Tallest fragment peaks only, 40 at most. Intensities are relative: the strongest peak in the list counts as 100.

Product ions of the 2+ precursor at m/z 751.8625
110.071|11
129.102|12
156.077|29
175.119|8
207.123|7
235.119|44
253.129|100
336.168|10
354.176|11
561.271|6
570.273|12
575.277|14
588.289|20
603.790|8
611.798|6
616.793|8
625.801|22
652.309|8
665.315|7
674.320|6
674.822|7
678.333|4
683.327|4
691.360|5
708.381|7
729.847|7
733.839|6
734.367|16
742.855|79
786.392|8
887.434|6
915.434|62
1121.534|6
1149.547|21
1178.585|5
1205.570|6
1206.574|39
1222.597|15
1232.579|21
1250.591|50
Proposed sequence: ERQQMLEPHTPH
Certainty: probable
Chemical formula: C63H99N21O20S
Calculated monoisotopic mass: 1501.7096 Da
Intensity explained: 78%
Cleavages seen: 5 of 11
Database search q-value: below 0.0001
Protein's organism: Akkermansia muciniphila
Observed mass: 1501.710 Da
Assigned peaks: 110.071 [immonium H], 156.077 [y(1)], 235.119 [y(2)-H2O], 253.129 [y(2)], 336.168 [y(3)-H2O], 354.176 [y(3)], 570.273 [y(5)-H2O], 575.277 [b(9)^2], 588.289 [y(5)], 616.793 [b(10)-H2O^2], 625.801 [b(10)^2], 665.315 [b(11)-H2O^2], 674.320 [b(11)^2], 674.822 [b(11)^2 iso1], 678.333 [y(11)-H2O^2], 742.855 [p-H2O^2], 786.392 [b(6)], 887.434 [a(7)], 915.434 [b(7)], 1149.547 [b(9)], 1222.597 [a(10)], 1232.579 [b(10)-H2O], 1250.591 [b(10)]

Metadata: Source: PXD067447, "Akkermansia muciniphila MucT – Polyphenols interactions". Organism of origin: Akkermansia muciniphila ATCC BAA-835. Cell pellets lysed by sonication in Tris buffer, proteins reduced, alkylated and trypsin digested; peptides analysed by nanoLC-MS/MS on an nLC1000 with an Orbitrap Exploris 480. Recorded for this sample: strain: MucT (ATCC BAA-835); material: cells; medium: basal medium; treatment: vehicle control; time: 12 h. Protease for the digest: trypsin. Which instrument and fragmentation? Orbitrap Exploris 480 and HCD.